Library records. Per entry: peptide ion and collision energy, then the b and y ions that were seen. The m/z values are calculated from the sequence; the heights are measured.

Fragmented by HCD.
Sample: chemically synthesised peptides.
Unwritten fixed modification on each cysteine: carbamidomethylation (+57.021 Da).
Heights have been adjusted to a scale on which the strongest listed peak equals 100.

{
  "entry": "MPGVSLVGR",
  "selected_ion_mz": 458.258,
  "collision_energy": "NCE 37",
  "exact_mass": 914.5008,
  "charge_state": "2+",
  "MZ": [175.119, 229.101, 232.140, 286.122, 331.209, 385.190, 392.737, 444.293, 531.325, 630.393, 687.415, 784.468],
  "y": [12, 6, 6, 12, 11, 1, 21, 13, 72, 25, 100, 50],
  "assignment": ["y1", "b2", "y2", "b3", "y3", "b4", "y8^2", "y4", "y5", "y6", "y7", "y8"]
}

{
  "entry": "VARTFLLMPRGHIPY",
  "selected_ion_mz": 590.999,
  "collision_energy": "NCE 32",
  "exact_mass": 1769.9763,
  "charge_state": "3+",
  "MZ": [171.113, 182.081, 279.134, 288.169, 327.214, 344.711, 392.218, 401.253, 515.299, 575.330, 593.350, 621.861, 688.414, 690.390, 746.932, 800.943, 801.498, 839.452, 932.539, 970.493],
  "y": [1, 3, 100, 1, 2, 1, 2, 1, 1, 1, 3, 2, 2, 53, 68, 1, 3, 2, 1, 1],
  "assignment": ["b2", "y1", "y2", "b5^2", "b3", "b6^2", "y3", "b7^2", "b9^2", "b5", "b10^2", "b11^2", "b6", "b12^2", "b13^2", "y13^2", "b7", "y7", "b8", "y8"]
}

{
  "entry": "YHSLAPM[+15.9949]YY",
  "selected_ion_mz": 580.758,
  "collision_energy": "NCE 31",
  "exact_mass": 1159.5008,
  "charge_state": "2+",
  "MZ": [182.081, 301.130, 335.171, 345.145, 388.162, 408.689, 490.221, 492.180, 501.246, 572.283, 589.233, 660.270, 669.336, 816.371, 979.434],
  "y": [30, 37, 51, 56, 15, 19, 1, 5, 10, 100, 21, 2, 9, 52, 8],
  "assignment": ["y1", "b2", "b6^2", "y2", "b3", "b7^2", "b8^2", "y3", "b4", "b5", "y4", "y5", "b6", "b7", "b8"]
}

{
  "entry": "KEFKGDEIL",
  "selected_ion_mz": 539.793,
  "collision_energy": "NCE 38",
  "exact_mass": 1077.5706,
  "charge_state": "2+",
  "MZ": [132.102, 245.186, 258.145, 353.182, 405.213, 417.703, 533.308, 590.330, 674.372, 705.357, 821.440, 834.399, 947.483, 950.483],
  "y": [83, 24, 15, 15, 50, 19, 25, 11, 11, 35, 10, 100, 17, 3],
  "assignment": ["y1", "y2", "b2", "b6^2", "b3", "b7^2", "b4", "b5", "y6", "b6", "y7", "b7", "b8", "y8"]
}

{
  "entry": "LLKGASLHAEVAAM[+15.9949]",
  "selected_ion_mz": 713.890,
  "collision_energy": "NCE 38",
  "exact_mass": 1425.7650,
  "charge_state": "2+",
  "MZ": [166.053, 227.175, 237.090, 308.127, 407.196, 410.756, 446.274, 483.329, 508.247, 510.795, 560.330, 683.445, 820.504, 857.419, 891.541, 1020.584, 1072.509, 1119.652, 1190.689],
  "y": [100, 8, 57, 12, 5, 15, 11, 3, 8, 25, 6, 7, 6, 3, 4, 9, 5, 5, 3],
  "assignment": ["y1", "b2", "y2", "y3", "y4", "b8^2", "b9^2", "b5", "y10^2", "b10^2", "b11^2", "b7", "b8", "y8", "b9", "b10", "y11", "b11", "b12"]
}